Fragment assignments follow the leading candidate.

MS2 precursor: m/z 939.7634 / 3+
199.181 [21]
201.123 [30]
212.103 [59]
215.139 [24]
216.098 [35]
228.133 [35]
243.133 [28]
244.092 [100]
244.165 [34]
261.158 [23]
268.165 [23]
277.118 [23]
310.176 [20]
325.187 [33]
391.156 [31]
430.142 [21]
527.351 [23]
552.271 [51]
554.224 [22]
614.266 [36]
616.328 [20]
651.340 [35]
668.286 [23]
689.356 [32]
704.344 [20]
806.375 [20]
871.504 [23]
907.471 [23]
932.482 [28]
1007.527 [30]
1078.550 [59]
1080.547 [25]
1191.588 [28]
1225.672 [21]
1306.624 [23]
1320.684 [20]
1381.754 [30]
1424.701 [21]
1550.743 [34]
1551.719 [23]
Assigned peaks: 216.10 -> a(2), 244.09 -> b(2), 391.16 -> b(3), 552.27 -> y(4), 554.22 -> b(4), 651.34 -> y(5), 1007.53 -> y(8)
Matches: {"(+57.02)-GEFYVIEYAAC(+57.02)DATYNEIVTFER": "35%"}
Precursor neutral mass: 2816.268 Da

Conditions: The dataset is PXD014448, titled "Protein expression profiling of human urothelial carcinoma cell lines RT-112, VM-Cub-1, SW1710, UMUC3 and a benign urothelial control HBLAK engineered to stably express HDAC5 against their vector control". Taxon: Homo sapiens. Conditions of this sample: strain: UM-UC-3; material: cultured cells; genotype: empty vector control; health: urothelial carcinoma; medium: DMEM GlutaMAX with 10% fetal calf serum. Proteins were cut into peptides with trypsin. How were the spectra acquired? On Q Exactive, using HCD.